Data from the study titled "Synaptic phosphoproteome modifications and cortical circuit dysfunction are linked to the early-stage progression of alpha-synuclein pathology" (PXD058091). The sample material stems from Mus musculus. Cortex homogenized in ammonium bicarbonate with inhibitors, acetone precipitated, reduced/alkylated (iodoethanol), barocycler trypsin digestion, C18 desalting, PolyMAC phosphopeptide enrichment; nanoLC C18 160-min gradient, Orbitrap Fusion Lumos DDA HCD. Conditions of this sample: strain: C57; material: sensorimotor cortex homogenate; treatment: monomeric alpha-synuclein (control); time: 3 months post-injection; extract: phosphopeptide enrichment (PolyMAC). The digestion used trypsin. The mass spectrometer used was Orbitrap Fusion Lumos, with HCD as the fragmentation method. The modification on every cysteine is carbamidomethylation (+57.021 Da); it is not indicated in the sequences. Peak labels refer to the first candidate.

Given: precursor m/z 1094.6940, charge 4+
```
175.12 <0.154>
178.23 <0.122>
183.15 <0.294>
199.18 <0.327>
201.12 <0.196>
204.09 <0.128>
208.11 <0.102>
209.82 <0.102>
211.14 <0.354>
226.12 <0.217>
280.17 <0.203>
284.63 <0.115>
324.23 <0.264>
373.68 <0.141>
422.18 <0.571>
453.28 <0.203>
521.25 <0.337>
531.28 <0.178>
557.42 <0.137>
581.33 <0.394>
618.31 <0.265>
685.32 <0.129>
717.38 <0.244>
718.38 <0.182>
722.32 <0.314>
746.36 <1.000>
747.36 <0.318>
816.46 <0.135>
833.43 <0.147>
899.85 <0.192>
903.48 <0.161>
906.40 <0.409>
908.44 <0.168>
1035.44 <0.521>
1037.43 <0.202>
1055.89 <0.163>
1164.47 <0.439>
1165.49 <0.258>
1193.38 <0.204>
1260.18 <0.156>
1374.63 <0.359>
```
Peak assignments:
y1 +R: 175.12
y3 +SC: 422.18
y4 +V: 521.25
y6 +PQ: 746.36
y6^2: 373.68
y7 +C: 906.40
y8 +E: 1035.44
y9 +E: 1164.47
y11 +PL: 1374.63
y14^2 +PCS(+79.97): 899.85
b3 +LIP: 324.23
y12-H3PO4^2: 722.32
a2: 199.18
internal IP-CO: 183.15
internal IP: 211.14
internal QP: 226.12
internal PLLEQ: 581.33
Proposed peptides:
1. LIPLLEQPVT(+79.97)EDDS(+79.97)EEEFFDAPCS(+79.97)PLEECPQVSCR, 60%
Measured neutral mass: 4374.747 Da